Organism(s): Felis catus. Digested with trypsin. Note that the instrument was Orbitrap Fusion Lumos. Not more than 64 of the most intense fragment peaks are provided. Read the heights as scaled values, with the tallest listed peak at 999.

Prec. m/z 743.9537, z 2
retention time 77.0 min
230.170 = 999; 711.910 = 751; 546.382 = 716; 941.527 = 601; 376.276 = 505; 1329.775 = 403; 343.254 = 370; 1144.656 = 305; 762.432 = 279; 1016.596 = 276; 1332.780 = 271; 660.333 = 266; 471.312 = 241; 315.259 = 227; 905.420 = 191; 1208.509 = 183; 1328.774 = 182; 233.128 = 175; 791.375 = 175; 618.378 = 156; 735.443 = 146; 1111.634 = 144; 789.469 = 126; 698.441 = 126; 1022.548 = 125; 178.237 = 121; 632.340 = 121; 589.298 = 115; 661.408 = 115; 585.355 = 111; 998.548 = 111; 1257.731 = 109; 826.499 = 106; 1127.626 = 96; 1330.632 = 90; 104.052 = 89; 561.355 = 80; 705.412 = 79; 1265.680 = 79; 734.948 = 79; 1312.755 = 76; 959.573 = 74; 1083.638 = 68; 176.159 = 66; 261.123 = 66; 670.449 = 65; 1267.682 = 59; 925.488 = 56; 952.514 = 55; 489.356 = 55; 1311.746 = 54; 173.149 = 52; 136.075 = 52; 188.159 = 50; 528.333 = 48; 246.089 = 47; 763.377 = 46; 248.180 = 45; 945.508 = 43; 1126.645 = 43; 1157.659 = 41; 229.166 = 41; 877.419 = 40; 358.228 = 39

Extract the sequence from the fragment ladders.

At charge 2+, a precursor m/z of 743.9537 gives a neutral mass of 1485.893 Da.

y series (read from the C-terminus; start 19.018, water plus a proton):
y1 376.276: +357.258 = K(+229.16)
y2 489.356: +113.080 = L/I
y3 546.382: +57.026 = G
y4 661.408: +115.026 = D
y5 789.469: +128.061 = Q
y7 959.573: +170.104 = possibly A + V, or G + L/I
y8 1016.596: +57.023 = G
y9 1144.656: +128.060 = Q
Remainder from the last y ion to MH+: 342.24 = L/I with the terminal +229.16

With a proton (1.007) as the starting point, the b ladder from the N-terminus reads:
b1 343.254: +342.247 = L/I with the terminal +229.16
b2 471.312: +128.058 = Q
b3 528.333: +57.021 = G
b4 585.355: +57.022 = G
b5 698.441: +113.086 = L/I
b6 826.499: +128.058 = Q
b7 941.527: +115.028 = D
b8 998.548: +57.021 = G
b9 1111.634: +113.086 = L/I
Interval from the last b ion to the full peptide (MH+ less H2O): 357.26 = K(+229.16)

Match = [TMT6plex]-IQGGLQDGLK[TMT6plex], mass (calc.) = 1485.892 Da. These steps cannot tell L from I.

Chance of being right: 0.99
Fragment matches: 230.170 (cleaved tag), 315.259 (a1), 343.254 (b1), 376.276 (y1), 471.312 (b2), 489.356 (y2), 528.333 (b3), 546.382 (y3), 585.355 (b4), 661.408 (y4), 670.449 (a5), 698.441 (b5), 734.948 (precursor-H2O++), 735.443 (precursor-NH3++), 789.469 (y5), 826.499 (b6), 941.527 (b7), 959.573 (y7), 998.548 (b8), 1016.596 (y8), 1083.638 (a9), 1111.634 (b9), 1126.645 (y9-H2O), 1127.626 (y9-NH3), 1144.656 (y9)